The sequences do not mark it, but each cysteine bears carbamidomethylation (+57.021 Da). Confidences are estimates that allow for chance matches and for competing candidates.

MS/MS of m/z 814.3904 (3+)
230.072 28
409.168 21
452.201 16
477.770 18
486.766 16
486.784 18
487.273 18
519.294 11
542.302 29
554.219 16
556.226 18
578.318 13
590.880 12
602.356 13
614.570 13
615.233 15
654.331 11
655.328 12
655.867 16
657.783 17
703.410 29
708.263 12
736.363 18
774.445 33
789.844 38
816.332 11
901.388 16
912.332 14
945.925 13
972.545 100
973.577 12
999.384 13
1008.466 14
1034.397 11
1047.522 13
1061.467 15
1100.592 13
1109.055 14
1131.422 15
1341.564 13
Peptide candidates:
- SSSFYEDNSNPLQPTATISNLR, probability 90%
PTMs: none | Calculated monoisotopic mass: 2440.1506 Da | Matched intensity: 48% | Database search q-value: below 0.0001 | Protein: Long-chain fatty acid transport protein (SAMN05444388_102519, A0A1M5JH20) | Residues: 254-275 | Species: Flavobacterium johnsoniae | Measured neutral mass: 2440.149 Da | Residues whose order the peaks leave open: S1-F4, Y5-N10, P11-L12, P14-T15, I18-R22
Marked peaks:
- 972.55: y9
- 774.45: y7
- 703.41: y6
- 542.30: y10-NH3^2
- 409.17: b4
- 477.77: y9-H2O^2
- 486.78: y9^2
- 655.87: y12^2
- 554.22: b5-H2O
- 1131.42: b10
- 912.33: b8-H2O
- 1100.59: y10
- 1341.56: b12
- 602.36: y5
- 999.38: b9-H2O

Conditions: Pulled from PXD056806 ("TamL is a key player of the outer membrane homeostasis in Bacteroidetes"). The sample under study is from Flavobacterium johnsoniae. Sample conditions: medium: CYE medium. The digestion used trypsin. Run on timsTOF Pro.